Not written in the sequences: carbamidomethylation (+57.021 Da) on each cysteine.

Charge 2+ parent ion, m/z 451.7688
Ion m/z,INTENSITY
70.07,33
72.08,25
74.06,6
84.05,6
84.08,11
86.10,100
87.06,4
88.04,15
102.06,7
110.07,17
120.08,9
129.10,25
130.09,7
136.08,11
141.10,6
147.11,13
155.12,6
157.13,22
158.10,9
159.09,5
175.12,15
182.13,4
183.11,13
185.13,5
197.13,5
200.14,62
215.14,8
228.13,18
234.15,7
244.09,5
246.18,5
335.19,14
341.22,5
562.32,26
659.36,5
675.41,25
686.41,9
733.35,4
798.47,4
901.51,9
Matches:
* NLLGGITSK (99%)
Modifications: none | Elemental formula: C39H71N11O13 | Mass error: -0.3 ppm | Matched intensity: 57% | Backbone bonds with an ion: 5 of 8 | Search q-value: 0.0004 | Observed mass: 901.523 Da | Order not fixed by the main ion series: N1-L2, G4-I6
Peaks accounted for:
ion	m/z
imm(T)	74.06
imm(K-NH3)	84.08
imm(L/I)	86.10
a1	87.06
y1-H2O	129.10
y1-NH3	130.09
y1	147.11
int. IT-H2O	197.13
a2	200.14
int. IT	215.14
b2	228.13
y2	234.15
y3	335.19
b3	341.22
y6	562.32
y7	675.41

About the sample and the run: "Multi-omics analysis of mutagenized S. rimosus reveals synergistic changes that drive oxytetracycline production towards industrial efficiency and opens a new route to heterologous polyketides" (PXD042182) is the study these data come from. The sample analysed here came from Streptomyces rimosus subsp. rimosus. Experimental condition: material: cells. Enzyme: trypsin. Acquisition was done on Q Exactive HF. Charge deconvolution was applied to those fragments whose charge was readable.